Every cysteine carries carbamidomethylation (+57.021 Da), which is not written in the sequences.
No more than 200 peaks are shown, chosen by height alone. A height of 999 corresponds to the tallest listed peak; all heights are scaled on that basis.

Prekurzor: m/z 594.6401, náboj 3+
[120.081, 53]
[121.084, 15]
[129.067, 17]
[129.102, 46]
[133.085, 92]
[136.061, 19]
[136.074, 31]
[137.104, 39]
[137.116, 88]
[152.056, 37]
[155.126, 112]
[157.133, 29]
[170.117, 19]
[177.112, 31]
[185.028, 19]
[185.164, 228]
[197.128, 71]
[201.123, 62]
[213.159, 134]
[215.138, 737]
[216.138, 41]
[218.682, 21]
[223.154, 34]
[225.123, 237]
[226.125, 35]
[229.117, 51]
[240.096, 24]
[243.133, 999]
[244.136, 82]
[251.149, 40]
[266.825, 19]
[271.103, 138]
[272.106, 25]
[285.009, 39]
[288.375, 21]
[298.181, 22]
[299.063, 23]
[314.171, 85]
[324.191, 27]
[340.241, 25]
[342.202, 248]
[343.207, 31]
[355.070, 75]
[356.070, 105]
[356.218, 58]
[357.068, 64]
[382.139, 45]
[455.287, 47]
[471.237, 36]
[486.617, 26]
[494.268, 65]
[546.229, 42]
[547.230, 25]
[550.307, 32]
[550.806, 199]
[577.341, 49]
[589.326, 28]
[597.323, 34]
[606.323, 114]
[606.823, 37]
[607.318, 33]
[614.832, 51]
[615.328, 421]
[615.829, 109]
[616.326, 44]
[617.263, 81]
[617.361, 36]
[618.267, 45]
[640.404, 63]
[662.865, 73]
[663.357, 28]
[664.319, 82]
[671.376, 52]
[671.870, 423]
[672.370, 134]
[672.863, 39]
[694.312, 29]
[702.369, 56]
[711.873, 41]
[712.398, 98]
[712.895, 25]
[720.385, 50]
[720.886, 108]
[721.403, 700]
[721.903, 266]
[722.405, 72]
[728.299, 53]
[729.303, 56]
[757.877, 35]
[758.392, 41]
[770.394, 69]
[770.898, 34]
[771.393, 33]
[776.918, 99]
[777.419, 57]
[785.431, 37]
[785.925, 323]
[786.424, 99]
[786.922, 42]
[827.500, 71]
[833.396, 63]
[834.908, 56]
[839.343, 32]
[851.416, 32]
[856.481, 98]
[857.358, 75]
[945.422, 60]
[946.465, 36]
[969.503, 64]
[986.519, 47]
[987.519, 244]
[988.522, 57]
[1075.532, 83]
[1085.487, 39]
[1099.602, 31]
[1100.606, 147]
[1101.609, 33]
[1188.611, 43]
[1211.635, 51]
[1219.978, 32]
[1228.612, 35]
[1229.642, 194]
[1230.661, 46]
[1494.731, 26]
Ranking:
1) IEVIEIMTDR[+10.0083]GS[+79.9663]GK[+8.0142]K[+8.0142] - probable, 95%
2) IEVIEIMT[+79.9663]DR[+10.0083]GSGK[+8.0142]K[+8.0142] - unlikely, 5%
Molecular formula: C53[13C]18H127N12[15N]8O27PS | Mass error: -1.1 ppm | Intensity explained: 67% | Measured neutral mass: 1780.898 Da | Residues the ladder does not order: E5-I6, M7-K14
Peaks accounted for, taking the likeliest candidate: y1-H2O+ at 137.116, y1+ at 155.126, int VI-CO at 185.164, int EV-CO at 201.123, int VI at 213.159, a2+ at 215.138, a2+ M+1 at 216.138, b2-H2O+ at 225.123, b2-H2O+ M+1 at 226.125, int EV at 229.117, b2+ at 243.133, b2+ M+1 at 244.136, b3-H2O+ at 324.191, b3+ at 342.202, b3+ M+1 at 343.207, int IEI at 356.218, b4+ at 455.287, int EVIE at 471.237, y9-H3PO4++ at 494.268, y10-H3PO4++ at 550.806, y11-H3PO4++ at 615.328, y11-H3PO4++ M+1 at 615.829, y11-H3PO4++ M+2 at 616.326, y6-H3PO4+ at 640.404, y11++ at 664.319, y12-H3PO4++ at 671.870, y12-H3PO4++ M+1 at 672.370, y12-H3PO4++ M+2 at 672.863, y6-H2O+ at 720.385, y13-H3PO4++ at 721.403, y13-H3PO4++ M+1 at 721.903, y13-H3PO4++ M+2 at 722.405, y13++ at 770.394, y13++ M+1 at 770.898, y13++ M+2 at 771.393, y14-H3PO4++ at 785.925, y14-H3PO4++ M+1 at 786.424, y14-H3PO4++ M+2 at 786.922, y14++ at 834.908, y8-H3PO4+ at 856.481, y9-H3PO4+ at 987.519, y9-H3PO4+ M+1 at 988.522, y9+ at 1085.487, y10-H3PO4+ at 1100.606, y10-H3PO4+ M+1 at 1101.609, y11-H3PO4+ at 1229.642, y11-H3PO4+ M+1 at 1230.661

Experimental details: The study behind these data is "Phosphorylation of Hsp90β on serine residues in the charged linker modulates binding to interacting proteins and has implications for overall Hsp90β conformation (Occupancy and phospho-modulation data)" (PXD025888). Sample: Homo sapiens. The spectra were recorded on Orbitrap Fusion.